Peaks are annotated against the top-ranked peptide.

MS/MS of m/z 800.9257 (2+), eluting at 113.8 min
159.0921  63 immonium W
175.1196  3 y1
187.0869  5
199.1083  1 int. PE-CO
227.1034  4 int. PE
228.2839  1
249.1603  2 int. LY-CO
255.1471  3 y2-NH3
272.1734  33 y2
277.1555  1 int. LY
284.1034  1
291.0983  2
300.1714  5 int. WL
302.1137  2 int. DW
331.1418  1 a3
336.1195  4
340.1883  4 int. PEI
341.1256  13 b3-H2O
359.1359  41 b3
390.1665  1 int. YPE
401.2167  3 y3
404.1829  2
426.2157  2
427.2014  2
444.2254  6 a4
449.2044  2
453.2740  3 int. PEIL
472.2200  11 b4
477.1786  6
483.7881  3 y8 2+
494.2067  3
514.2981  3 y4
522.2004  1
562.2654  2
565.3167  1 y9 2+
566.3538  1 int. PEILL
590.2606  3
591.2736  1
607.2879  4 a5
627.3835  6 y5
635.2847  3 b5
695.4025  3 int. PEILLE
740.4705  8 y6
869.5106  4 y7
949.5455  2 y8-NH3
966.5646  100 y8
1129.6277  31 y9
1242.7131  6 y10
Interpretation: GDWLYPEILLEPR
Probability: 99%
Mods: none; Molecular formula: C76H113N17O21; Explained intensity: 91%; Backbone bonds with an ion: 10 of 12; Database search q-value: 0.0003; From protein: Beta-1,3-glucan-binding protein (Q9NL89); Location: 305-317; Organism: Bombyx mori; Order not fixed by the main ion series: G1-W3

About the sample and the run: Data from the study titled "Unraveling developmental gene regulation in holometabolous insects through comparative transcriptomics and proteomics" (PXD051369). The sample material stems from Bombyx mori. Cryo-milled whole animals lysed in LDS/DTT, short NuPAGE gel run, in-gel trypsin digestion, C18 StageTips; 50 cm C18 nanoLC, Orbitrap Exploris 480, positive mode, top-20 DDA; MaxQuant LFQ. Recorded for this sample: material: whole animal; time: pupa, day 3 post-pupation; stage: pupa. The digesting enzyme was trypsin. For these measurements the instrument was Orbitrap Exploris 480 and fragmentation was done by HCD.